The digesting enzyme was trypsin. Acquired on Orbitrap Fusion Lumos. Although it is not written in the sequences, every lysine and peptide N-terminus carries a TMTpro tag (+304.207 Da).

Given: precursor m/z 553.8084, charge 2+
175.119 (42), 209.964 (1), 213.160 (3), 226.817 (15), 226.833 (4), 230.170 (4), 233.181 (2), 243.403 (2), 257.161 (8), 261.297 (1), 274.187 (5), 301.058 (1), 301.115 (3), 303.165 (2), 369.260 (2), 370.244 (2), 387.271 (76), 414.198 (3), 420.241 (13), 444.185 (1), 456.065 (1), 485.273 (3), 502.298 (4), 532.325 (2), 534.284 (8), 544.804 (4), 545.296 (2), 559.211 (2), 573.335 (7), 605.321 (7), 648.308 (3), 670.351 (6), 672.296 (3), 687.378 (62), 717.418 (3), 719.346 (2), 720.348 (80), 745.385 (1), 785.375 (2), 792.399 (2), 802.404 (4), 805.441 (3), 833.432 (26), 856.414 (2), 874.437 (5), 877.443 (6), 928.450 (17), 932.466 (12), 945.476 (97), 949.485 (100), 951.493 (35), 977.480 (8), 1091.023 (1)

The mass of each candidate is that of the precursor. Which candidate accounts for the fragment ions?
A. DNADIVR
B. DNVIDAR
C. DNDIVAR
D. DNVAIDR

Pick A, DNADIVR. b and y ions matched in the spectrum: 11 for A, 5 for B, 5 for C and 5 for D.

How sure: near certain
Fragment assignments: 175.119 -> y1 | 274.187 -> y2 | 387.271 -> y3 | 502.298 -> y4 | 573.335 -> y5 | 687.378 -> y6 | 420.241 -> b1 | 534.284 -> b2 | 605.321 -> b3 | 720.348 -> b4 | 833.432 -> b5 | 257.161 -> y2-NH3 | 369.260 -> y3-H2O | 370.244 -> y3-NH3 | 485.273 -> y4-NH3 | 670.351 -> y6-NH3 | 805.441 -> a5 | 544.804 -> prec-H2O++ | 545.296 -> prec-NH3++ | 213.160 -> int(IV) | 301.115 -> int(NAD) | 414.198 -> int(NADI)